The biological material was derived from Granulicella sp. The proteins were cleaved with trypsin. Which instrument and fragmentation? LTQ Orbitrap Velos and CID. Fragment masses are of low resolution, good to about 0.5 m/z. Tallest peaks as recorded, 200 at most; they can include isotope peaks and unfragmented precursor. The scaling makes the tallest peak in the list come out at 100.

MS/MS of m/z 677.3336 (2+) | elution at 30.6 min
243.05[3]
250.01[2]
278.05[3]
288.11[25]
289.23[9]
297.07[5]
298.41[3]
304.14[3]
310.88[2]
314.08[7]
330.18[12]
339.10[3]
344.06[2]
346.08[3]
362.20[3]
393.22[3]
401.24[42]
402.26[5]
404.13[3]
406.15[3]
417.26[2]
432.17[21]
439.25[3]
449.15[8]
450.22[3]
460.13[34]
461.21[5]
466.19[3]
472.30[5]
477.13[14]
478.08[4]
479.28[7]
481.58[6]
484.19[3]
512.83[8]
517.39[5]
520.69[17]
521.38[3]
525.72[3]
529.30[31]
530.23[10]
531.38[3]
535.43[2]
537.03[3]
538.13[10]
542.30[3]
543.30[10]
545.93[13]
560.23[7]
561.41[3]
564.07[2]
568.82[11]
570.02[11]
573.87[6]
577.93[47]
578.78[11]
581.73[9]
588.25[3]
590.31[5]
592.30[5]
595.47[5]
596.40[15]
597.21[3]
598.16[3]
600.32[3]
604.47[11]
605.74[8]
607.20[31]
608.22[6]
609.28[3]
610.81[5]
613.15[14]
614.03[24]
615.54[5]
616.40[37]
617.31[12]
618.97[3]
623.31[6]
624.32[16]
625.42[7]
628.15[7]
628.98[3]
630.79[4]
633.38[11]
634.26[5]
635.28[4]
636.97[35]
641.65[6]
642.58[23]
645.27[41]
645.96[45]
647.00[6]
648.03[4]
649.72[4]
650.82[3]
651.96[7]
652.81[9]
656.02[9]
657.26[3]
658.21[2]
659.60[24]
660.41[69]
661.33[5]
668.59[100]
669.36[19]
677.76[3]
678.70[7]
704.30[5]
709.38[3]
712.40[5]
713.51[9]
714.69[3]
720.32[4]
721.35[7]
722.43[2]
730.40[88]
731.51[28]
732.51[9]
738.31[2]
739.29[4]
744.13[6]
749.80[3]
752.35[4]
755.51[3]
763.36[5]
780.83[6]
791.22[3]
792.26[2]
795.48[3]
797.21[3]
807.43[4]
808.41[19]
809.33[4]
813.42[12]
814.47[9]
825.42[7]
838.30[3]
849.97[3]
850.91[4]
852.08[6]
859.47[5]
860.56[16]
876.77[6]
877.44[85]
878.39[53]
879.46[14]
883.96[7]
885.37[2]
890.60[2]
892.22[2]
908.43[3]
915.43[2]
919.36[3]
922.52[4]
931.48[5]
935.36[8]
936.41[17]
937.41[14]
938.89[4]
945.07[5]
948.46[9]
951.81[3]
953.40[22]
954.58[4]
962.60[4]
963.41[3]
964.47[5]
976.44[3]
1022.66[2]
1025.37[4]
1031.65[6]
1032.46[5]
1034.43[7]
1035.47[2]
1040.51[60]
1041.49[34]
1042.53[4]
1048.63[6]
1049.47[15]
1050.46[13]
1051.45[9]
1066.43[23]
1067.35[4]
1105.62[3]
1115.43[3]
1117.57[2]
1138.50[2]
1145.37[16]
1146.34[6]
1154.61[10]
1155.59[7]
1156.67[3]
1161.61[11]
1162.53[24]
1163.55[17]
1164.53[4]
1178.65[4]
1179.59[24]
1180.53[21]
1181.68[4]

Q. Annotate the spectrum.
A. 288.11: y2 | 297.07: b4-NH3 | 314.08: b4 | 401.24: y3 | 402.26: y3 M+1 | 449.15: a5 | 460.13: b5-NH3 | 461.21: b5-NH3 M+1 | 477.13: b5 | 478.08: b5 M+1 | 529.30: y4 | 530.23: y4 M+1 | 577.93: y9++ | 607.20: b6-NH3 | 608.22: b6-NH3 M+1 | 616.40: y5 | 617.31: y5 M+1 | 624.32: b6 | 625.42: b6 M+1 | 668.59: prec-H2O++ | 712.40: y6-H2O | 730.40: y6 | 731.51: y6 M+1 | 738.31: b7 | 859.47: y7-H2O | 877.44: y7 | 878.39: y7 M+1 | 935.36: b9-H2O | 936.41: b9-NH3 | 953.40: b9 | 954.58: b9 M+1 | 1040.51: y8 | 1041.49: y8 M+1 | 1049.47: b10-NH3 | 1050.46: b10-NH3 M+1 | 1066.43: b10 | 1067.35: b10 M+1 | 1154.61: y9 | 1155.59: y9 M+1 | 1161.61: b11-H2O | 1162.53: b11-NH3 | 1163.55: b11-NH3 M+1 | 1179.59: b11 | 1180.53: b11 M+1

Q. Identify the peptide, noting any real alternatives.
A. {"AGANYM[Oxidation]NSQLIR": "very strong, 99%"}

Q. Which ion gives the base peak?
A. The signal at m/z 668.59 corresponds to prec-H2O++, namely the whole peptide after loss of water.

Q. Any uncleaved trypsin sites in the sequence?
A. No.

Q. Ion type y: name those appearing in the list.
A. y2, y3, y4, y5, y6, y7, y8 and y9.

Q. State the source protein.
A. Branched-chain-amino-acid aminotransferase (ilvE, A0A7W7ZEU3, Granulicella aggregans), residues 157 to 168; number of other genes with the same peptide: 1.